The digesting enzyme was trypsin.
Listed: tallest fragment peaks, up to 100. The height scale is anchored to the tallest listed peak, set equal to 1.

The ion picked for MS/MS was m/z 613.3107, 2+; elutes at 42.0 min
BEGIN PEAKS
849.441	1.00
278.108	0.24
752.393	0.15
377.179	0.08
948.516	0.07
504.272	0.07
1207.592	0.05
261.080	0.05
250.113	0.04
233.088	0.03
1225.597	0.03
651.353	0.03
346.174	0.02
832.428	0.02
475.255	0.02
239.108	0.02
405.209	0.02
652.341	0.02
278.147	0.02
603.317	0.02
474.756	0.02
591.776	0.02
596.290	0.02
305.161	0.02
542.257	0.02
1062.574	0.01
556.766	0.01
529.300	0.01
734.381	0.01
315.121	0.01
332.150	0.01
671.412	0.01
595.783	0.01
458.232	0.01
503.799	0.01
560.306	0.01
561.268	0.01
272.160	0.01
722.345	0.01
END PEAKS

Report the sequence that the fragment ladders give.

Given a precursor m/z of 613.3107 and a charge of 2+, the neutral mass equals 1224.607 Da.

y series, reading in from the C-terminus, initial value water plus a proton (19.018):
y(n) 405.209: +386.191 = an unassigned stretch
y(n) 504.272: +99.063 = V
y(n) 651.353: +147.081 = F
y(n) 752.393: +101.040 = T
y(n) 849.441: +97.048 = P
y(n) 948.516: +99.075 = V
y(n) 1062.574: +114.058 = N
Delta mass, final y ion to intact peptide (MH+): 163.04 = Y

b ladder as read from the N-terminus, with a proton (1.007) as the base:
b2 278.108: +277.101 = a mass that would fit N + Y
b3 377.179: +99.071 = V
b(n) 722.345: +345.166 = an unassigned stretch

These steps get as far as YNVPTFV[gap 386.191], leaving the gaps open.

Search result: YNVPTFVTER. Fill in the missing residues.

The gap of 386.191 is TER, calculated 386.191.
The peptide's calculated mass is 1224.614 Da.

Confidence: 99%
Ions assigned:
  250.113 a2
  261.080 b2-NH3
  278.108 b2
  346.174 int(PTF)
  377.179 b3
  405.209 y3
  474.756 y8 2+
  504.272 y4
  651.353 y5
  722.345 b6
  734.381 y6-H2O
  752.393 y6
  832.428 y7-NH3
  849.441 y7
  948.516 y8
  1062.574 y9